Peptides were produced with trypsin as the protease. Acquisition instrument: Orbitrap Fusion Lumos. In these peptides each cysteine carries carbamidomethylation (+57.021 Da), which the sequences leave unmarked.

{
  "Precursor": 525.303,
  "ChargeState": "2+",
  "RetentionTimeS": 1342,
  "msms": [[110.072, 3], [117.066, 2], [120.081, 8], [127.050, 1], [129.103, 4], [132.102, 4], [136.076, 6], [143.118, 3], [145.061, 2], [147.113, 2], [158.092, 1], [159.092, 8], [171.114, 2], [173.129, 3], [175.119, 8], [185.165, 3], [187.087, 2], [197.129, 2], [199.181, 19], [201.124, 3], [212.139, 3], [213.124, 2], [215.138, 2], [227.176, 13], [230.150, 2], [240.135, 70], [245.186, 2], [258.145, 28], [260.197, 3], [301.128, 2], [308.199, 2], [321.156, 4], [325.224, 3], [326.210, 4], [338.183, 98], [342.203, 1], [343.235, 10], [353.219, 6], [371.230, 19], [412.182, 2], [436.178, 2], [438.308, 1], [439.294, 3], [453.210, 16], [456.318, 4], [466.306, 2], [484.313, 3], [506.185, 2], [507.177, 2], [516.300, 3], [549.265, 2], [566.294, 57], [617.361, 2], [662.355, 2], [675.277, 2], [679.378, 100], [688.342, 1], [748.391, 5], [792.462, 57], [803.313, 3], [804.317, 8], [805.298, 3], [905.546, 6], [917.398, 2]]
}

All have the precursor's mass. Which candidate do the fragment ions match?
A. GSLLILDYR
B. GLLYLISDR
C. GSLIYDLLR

A fits best. Number of matched b and y ions: 11 for A, 2 for B and 7 for C.

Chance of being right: 0.99
Ion assignments: 117.07 a2, 127.05 b2-H2O, 136.08 immonium Y, 145.06 b2, 158.09 y1-NH3, 173.13 internal-SL-CO, 175.12 y1, 199.18 internal-LL-CO, 201.12 internal-SL, 227.18 internal-LL, 230.15 a3, 240.14 b3-H2O, 258.15 b3, 321.16 y2-NH3, 338.18 y2, 342.20 internal-ILD, 343.24 a4, 353.22 b4-H2O, 371.23 b4, 453.21 y3, 456.32 a5, 466.31 b5-H2O, 484.31 b5, 516.30 prec-H2O++, 549.27 y4-NH3, 566.29 y4, 662.36 y5-NH3, 679.38 y5, 792.46 y6, 905.55 y7